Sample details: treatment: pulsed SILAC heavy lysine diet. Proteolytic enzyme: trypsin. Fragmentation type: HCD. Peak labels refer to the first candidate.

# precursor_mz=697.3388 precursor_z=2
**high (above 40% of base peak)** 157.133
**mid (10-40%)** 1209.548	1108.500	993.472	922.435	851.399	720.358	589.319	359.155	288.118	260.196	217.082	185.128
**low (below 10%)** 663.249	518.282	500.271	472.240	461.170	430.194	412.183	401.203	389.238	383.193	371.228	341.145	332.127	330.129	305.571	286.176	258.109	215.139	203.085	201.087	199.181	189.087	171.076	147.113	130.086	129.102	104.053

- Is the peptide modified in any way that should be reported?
  No reportable modification.

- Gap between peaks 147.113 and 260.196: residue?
  Delta = 113.083; match: leucine or isoleucine (L/I) (residue mass 113.084).

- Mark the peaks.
  147.113 is y1; 260.196 is y2; 389.238 is y3; 518.282 is y4; 589.319 is y5; 720.358 is y6; 851.399 is y7; 922.435 is y8; 993.472 is y9; 1108.500 is y10; 1209.548 is y11; 185.128 is b2; 286.176 is b3; 401.203 is b4; 472.240 is b5; 129.102 is y1-18; 130.086 is y1-17; 371.228 is y3-18; 500.271 is y4-18; 383.193 is b4-18; 157.133 is a2; 189.087 is int. TD-28; 201.087 is int. AE; 203.085 is int. AM; 215.139 is int. IT; 217.082 is int. TD; 258.109 is int. DAA; 288.118 is int. TDA; 330.129 is int. AEE; 332.127 is int. MAE; 359.155 is int. TDAA; 461.170 is int. MAEE; 104.053 is M immonium

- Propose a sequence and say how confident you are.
  AITDAAMMAEELK
Match probability: 99%

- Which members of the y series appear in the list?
  y1, y2, y3, y4, y5, y6, y7, y8, y9, y10 and y11.

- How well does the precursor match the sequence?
  With a calculated m/z of 697.3387, the error comes to +0.1 ppm.